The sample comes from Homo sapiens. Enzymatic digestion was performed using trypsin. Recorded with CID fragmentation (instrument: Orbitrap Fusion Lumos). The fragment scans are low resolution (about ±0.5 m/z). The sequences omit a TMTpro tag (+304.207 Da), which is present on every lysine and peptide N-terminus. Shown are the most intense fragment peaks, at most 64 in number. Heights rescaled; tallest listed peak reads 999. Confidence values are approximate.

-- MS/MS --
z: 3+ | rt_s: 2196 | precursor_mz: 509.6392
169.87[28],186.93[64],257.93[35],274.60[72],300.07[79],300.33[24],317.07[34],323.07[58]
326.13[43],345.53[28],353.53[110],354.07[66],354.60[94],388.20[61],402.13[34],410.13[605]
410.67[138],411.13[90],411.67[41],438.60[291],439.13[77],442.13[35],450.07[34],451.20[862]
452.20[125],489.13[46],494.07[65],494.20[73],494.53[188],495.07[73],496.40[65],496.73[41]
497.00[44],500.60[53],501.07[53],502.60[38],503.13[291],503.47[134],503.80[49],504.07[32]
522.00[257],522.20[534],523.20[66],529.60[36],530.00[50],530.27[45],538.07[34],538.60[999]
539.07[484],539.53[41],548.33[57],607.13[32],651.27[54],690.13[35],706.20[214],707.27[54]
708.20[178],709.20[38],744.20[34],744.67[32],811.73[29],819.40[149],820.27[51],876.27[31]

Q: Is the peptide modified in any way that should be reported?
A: None.

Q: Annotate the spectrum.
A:
451.20	y1 +K
522.20	y2 +A
651.27	y3 +E
708.20	y4 +G
607.13	b3 +STN
706.20	b4 +V
353.53	b4²⁺
819.40	b5 +L
410.13	b5²⁺
876.27	b6 +G
438.60	b6²⁺
503.13	b7²⁺ +E
538.60	b8²⁺ +A
494.53	b7-H2O²⁺ or b7-NH3²⁺
452.20	y1 M+1
523.20	y2 M+1
707.27	b4 M+1
709.20	y4 M+1
820.27	b5 M+1

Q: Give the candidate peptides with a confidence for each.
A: STNVLGEAK (prob. 0.99)

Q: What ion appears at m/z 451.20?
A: That's y1 at m/z 451.20, in other words the last residue (K), charge 1+.

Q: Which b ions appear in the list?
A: b3, b4, b5, b6, b7 and b8.